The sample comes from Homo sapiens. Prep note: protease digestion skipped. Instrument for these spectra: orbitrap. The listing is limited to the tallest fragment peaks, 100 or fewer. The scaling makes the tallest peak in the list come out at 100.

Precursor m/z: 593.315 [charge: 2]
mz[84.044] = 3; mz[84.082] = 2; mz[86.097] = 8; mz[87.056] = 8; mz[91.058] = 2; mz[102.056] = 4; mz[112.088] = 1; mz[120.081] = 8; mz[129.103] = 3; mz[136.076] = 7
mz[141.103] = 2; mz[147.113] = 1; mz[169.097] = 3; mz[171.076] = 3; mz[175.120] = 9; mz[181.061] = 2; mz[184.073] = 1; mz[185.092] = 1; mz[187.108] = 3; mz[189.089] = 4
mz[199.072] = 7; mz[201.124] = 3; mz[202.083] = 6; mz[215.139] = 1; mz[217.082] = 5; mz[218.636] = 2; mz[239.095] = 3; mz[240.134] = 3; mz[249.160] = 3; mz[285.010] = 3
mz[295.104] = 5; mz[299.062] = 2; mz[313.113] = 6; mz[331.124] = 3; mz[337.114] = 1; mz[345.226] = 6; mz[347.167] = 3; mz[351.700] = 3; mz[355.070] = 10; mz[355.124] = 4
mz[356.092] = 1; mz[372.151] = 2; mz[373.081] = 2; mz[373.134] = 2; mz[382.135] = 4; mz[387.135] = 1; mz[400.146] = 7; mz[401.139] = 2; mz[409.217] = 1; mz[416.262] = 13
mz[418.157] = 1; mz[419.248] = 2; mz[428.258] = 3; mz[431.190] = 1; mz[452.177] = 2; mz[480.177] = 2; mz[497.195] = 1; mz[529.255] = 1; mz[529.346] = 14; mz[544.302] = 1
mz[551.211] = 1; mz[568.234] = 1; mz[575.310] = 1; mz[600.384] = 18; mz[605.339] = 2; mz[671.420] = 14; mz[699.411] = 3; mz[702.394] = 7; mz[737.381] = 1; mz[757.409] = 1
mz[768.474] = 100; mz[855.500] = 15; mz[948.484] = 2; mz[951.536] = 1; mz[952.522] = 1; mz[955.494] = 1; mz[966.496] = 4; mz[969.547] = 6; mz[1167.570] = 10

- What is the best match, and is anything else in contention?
  ESNSPAALAGLR - high

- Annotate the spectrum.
  y1+ (175.120) | y3+ (345.226) | y4+ (416.262) | y5+ (529.346) | y6+ (600.384) | y7+ (671.420) | y8+ (768.474) | y9+ (855.500) | y9++ (428.258) | y10+ (969.547) | b2+ (217.082) | b3+ (331.124) | b4+ (418.157) | y9-H2O++ (419.248) | y10-H2O+ (951.536) | y10-NH3+ (952.522) | b2-H2O+ (199.072) | b3-H2O+ (313.113) | b4-H2O+ (400.146) | b5-H2O+ (497.195) | b6-H2O+ (568.234) | a1+ (102.056) | a2+ (189.089) | PA-CO internal (141.103) | PA internal (169.097) | SN-H2O internal (184.073) | SP internal (185.092) | SN internal (202.083) | PAA internal (240.134) | Imm-E-H2O (84.044) | Imm-L/I (86.097) | Imm-N (87.056) | Imm-R-NH3 (112.088)

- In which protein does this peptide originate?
  Golgi reassembly-stacking protein 2 (GORASP2, Q9H8Y8), residues 119 to 130.

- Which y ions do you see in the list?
  y1, y3, y4, y5, y6, y7, y8, y9 and y10.